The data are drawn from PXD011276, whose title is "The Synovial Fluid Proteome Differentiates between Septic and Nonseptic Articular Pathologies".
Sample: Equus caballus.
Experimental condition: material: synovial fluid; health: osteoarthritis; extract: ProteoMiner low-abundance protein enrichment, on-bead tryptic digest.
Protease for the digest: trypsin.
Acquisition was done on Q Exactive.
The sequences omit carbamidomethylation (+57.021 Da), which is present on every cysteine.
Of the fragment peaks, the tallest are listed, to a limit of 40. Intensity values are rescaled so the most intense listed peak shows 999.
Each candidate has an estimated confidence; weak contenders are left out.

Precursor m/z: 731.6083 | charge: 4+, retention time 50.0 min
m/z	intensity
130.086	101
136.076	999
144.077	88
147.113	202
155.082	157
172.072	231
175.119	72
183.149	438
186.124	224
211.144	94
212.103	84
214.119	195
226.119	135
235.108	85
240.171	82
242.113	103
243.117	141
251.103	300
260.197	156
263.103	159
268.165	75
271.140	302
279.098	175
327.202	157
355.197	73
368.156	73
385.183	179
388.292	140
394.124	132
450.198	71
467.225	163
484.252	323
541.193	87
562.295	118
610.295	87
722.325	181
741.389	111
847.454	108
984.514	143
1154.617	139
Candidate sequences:
  NGVNVISGPIFDYDYDGLHDTQDKIK - probable, 90%
PTMs: none | Monoisotopic mass: 2922.4036 Da | Error: +0.2 ppm | Explained intensity: 86% | Bonds covered: 11 of 25 | Precursor neutral mass: 2922.404 Da
Fragment ions:
mz,ion
147.11,y1
260.20,y2
388.29,y3
847.45,y7
984.51,y8
1154.62,y10
172.07,b2
271.14,b3
385.18,b4
484.25,b5
741.39,b8
130.09,y1-NH3
368.16,b4-NH3
467.23,b5-NH3
144.08,a2
155.08,internal GP
183.15,internal PI-CO
186.12,internal VN-CO
211.14,internal PI
214.12,internal VN
235.11,internal FD-CO
242.11,internal SGP
251.10,internal DY-CO
263.10,internal FD
268.17,internal GPI
279.10,internal DY
327.20,internal NVI
355.20,internal ISGP
394.12,internal DYD
541.19,internal FDYD
136.08,Imm-Y